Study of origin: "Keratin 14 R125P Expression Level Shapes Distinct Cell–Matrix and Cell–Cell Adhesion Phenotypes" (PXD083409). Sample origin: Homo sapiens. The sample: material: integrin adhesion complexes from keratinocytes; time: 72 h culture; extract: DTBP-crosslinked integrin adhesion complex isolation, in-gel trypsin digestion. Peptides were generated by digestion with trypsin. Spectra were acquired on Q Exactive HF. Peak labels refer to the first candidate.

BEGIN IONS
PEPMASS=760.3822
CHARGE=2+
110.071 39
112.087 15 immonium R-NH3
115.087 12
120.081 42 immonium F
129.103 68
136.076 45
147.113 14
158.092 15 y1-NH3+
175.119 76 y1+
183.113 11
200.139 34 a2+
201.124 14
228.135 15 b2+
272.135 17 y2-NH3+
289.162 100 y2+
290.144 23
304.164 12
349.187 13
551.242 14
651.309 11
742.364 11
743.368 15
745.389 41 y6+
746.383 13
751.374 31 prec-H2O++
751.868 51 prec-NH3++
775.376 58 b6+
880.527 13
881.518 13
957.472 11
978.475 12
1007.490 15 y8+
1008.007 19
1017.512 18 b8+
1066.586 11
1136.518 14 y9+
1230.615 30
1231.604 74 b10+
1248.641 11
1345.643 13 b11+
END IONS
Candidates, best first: {"NLREFDLQ(deam)VDNR": "strong, 95%"}
Modified residues: deamidation on Q8; Chemical formula: C64H102N20O23; Explained intensity: 59%; Bonds covered: 7 of 11; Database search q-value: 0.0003; Protein: Laminin subunit gamma-2 (LAMC2, Q13753); Organism: Homo sapiens; Precursor neutral mass: 1518.750 Da